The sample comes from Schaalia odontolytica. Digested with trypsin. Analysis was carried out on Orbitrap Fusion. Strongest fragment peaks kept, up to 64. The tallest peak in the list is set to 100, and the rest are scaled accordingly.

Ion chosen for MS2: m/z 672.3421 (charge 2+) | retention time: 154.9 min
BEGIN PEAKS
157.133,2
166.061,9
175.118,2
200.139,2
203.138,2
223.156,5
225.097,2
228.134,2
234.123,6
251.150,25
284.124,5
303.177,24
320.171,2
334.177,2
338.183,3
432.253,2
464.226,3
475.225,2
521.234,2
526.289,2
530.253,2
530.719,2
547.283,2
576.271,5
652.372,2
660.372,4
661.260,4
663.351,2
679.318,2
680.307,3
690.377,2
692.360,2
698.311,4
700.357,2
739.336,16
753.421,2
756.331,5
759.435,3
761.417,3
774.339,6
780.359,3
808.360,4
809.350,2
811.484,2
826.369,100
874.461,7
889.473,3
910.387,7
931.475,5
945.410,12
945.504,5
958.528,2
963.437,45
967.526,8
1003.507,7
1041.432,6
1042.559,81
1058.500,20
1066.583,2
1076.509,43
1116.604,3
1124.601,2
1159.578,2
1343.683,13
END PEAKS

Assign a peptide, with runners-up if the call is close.
DSVPADVLDKER (prob. 0.99)

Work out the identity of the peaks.
y1 +R	175.118
y3 +KE	432.253
y4 +D	547.283
y5 +L	660.372
y6 +V	759.435
y7 +D	874.461
y8 +A	945.504
y9 +P	1042.559
y4-17	530.253
y10-17	1124.601
b3-18	284.124
p-18^2	663.351
p	1343.683

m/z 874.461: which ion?
m/z 874.461: y7, the last 7 residues (DVLDKER), charge 1+.

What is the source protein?
Elongation factor Ts (tsf, A0A2X0VMH3), residues 196 to 207.

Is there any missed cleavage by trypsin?
The count is 1, after K10.

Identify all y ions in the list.
y1, y3, y4, y5, y6, y7, y8 and y9.